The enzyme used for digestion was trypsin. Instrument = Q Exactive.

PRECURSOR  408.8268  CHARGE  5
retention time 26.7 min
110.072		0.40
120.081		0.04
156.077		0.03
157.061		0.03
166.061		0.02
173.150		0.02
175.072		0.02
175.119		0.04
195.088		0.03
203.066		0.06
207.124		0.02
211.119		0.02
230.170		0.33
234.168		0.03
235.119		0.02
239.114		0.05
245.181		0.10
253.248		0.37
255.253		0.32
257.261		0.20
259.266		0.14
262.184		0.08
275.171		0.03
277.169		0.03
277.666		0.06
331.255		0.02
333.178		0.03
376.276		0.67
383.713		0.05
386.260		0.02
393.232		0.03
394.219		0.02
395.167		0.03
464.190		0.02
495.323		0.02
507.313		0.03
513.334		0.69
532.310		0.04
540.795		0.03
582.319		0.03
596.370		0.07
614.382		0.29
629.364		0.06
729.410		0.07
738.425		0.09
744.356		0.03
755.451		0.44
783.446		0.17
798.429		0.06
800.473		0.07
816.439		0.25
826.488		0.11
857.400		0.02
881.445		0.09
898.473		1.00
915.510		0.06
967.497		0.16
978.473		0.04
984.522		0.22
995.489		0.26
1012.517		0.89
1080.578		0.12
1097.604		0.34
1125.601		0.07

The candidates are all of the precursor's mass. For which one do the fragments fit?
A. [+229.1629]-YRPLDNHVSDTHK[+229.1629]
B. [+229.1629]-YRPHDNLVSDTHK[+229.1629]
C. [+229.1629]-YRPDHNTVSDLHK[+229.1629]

Option B. In terms of matched b and y ions, the counts are 9 for A, 12 for B and 6 for C.

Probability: 0.99
Fragment ions: {"376.276": "y1 +K[+229.1629]", "513.334": "y2 +H", "614.382": "y3 +T", "729.410": "y4 +D", "816.439": "y5 +S", "915.510": "y6 +V", "393.232": "b1 +[+229.1629]-Y", "275.171": "b2^2 +R", "783.446": "b4 +PH", "898.473": "b5 +D", "1012.517": "b6 +N", "1125.601": "b7 +L", "495.323": "y2-H2O", "596.370": "y3-H2O", "798.429": "y5-H2O", "532.310": "b2-NH3", "629.364": "b3-NH3", "383.713": "b4-NH3^2", "881.445": "b5-NH3", "995.489": "b6-NH3", "755.451": "a4", "984.522": "a6", "1097.604": "a7", "175.072": "internal SD-CO", "203.066": "internal SD", "207.124": "internal PH-CO", "211.119": "internal TH-CO", "235.119": "internal PH", "239.114": "internal TH", "464.190": "internal PHDN", "110.072": "immonium H", "230.170": "tag ion"}